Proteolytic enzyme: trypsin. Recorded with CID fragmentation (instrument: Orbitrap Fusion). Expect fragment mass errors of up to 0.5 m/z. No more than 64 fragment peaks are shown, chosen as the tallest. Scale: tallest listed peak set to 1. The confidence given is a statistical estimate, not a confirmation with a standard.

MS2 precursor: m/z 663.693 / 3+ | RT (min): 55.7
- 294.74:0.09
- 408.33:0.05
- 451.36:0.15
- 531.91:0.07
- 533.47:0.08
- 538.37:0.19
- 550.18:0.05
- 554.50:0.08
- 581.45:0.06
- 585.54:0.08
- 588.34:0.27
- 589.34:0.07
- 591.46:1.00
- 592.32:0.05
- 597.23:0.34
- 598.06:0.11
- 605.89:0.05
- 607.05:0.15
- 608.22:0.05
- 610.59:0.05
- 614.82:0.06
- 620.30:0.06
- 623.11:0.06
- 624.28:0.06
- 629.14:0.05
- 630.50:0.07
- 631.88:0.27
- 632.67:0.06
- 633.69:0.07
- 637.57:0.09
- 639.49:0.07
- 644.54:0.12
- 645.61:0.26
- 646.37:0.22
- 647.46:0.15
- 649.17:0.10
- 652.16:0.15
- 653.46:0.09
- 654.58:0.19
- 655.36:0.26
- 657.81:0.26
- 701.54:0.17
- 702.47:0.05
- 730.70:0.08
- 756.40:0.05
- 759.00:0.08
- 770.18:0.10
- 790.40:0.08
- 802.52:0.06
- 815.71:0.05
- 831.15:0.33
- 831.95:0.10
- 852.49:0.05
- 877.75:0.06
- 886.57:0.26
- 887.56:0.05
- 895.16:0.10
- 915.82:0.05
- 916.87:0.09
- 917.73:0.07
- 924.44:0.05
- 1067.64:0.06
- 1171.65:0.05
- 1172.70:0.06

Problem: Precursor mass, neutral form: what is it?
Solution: 1988.057 Da [(m/z − 1.00728) × 3].

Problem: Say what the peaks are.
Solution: 294.74 = y2²⁺ | 408.33 = y4²⁺ | 451.36 = y1 | 533.47 = y6²⁺ | 554.50 = y12³⁺ | 588.34 = y2 | 589.34 = y2 13C | 591.46 = y13-H2O³⁺ or y13-NH3³⁺ | 597.23 = y13³⁺ | 657.81 = precursor-H2O³⁺ | 701.54 = y3 or b13²⁺ | 730.70 = y9²⁺ | 759.00 = y10²⁺ | 770.18 = b14²⁺ | 802.52 = y11²⁺ | 815.71 = y4 | 831.15 = y12²⁺ | 895.16 = y13²⁺ | 924.44 = b9

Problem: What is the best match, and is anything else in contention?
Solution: TVQGSGHQEHINIHK[+304.2071]
Confidence: 99%

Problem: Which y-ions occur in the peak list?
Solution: y1, y2, y4, y6, y9, y10, y11, y12 and y13.

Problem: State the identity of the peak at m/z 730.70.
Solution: m/z 730.70 is labelled y9²⁺, which refers to the last 9 residues (HQEHINIHK), charge 2+.

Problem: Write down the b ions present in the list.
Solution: b9 and b14.

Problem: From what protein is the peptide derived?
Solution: Src substrate cortactin (CTTN, Q14247), residues 43 to 57.